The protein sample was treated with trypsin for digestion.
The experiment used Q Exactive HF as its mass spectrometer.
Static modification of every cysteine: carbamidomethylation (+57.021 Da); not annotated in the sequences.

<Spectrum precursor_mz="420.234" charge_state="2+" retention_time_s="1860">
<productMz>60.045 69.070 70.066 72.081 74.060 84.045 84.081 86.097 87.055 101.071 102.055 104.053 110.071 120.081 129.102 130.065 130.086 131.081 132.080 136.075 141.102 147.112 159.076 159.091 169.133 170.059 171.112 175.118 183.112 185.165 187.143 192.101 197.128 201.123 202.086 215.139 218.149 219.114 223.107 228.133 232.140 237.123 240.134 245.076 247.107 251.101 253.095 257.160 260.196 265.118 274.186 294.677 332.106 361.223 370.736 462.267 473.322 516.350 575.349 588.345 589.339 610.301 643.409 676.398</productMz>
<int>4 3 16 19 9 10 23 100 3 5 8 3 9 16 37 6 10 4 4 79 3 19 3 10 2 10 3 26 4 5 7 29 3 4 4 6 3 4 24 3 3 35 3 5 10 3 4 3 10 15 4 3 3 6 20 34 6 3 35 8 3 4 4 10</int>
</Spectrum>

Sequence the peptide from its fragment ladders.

In neutral form, the 2+ precursor at m/z 420.234 has a mass of 838.453 Da.

y series, C-terminal residue first, counted from water plus a proton (19.018):
y1 175.118: +156.100 = R
y2 274.186: +99.068 = V
y4 462.267: +188.081 = possibly G + M, or S + T
y5 575.349: +113.082 = L/I
y6 676.398: +101.049 = T
MH+ minus the last y ion: 163.06 = Y

Putting the steps together: YTL[188.081]VR. This is not a full sequence. L is written for L/I.

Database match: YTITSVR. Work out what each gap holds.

The gap of 188.081 is TS, calculated 188.080.
Whole peptide: calculated 838.455 Da, measured 838.453.

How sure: high, 99%
Peak annotations:
60.045,imm(S)
72.081,imm(V)
74.060,imm(T)
86.097,imm(L/I)
136.075,imm(Y)
175.118,y1
187.143,internal TI-CO
197.128,internal TI-H2O
215.139,internal TI
237.123,a2
247.107,b2-H2O
257.160,y2-NH3
265.118,b2
274.186,y2
462.267,y4
575.349,y5
676.398,y6